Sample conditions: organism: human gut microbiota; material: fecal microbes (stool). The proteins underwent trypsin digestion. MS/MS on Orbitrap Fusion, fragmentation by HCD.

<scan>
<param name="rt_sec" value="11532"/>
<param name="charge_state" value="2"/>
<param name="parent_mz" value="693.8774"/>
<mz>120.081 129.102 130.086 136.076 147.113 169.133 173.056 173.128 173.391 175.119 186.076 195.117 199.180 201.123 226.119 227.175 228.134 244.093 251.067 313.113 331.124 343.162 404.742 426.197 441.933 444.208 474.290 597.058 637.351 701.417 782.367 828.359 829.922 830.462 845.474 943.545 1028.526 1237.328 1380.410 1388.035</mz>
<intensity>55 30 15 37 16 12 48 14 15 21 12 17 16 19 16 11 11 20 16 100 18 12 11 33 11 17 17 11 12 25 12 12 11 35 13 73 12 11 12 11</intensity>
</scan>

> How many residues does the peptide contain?
Residues: 12.

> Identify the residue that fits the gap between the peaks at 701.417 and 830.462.
The observed gap, 129.045, agrees with the residue mass of glutamate (E), 129.043.

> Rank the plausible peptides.
(+43.01)-EASILELNDLVK 90%

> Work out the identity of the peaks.
147.113 [y_1], 474.290 [y_4], 701.417 [y_6], 830.462 [y_7], 943.545 [y_8], 173.056 [b_1], 244.093 [b_2], 331.124 [b_3], 444.208 [b_4], 129.102 [y_1-H2O], 130.086 [y_1-NH3], 313.113 [b_3-H2O], 426.197 [b_4-H2O], 173.128 [internal-SI-CO], 199.180 [internal-IL-CO], 201.123 [internal-SI], 227.175 [internal-IL], 228.134 [internal-LN], 343.162 [internal-LND]

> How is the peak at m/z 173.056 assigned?
m/z 173.056 is assigned as b_1, that is, the first residue (E), charge 1+.

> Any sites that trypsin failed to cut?
Missed cleavages: none.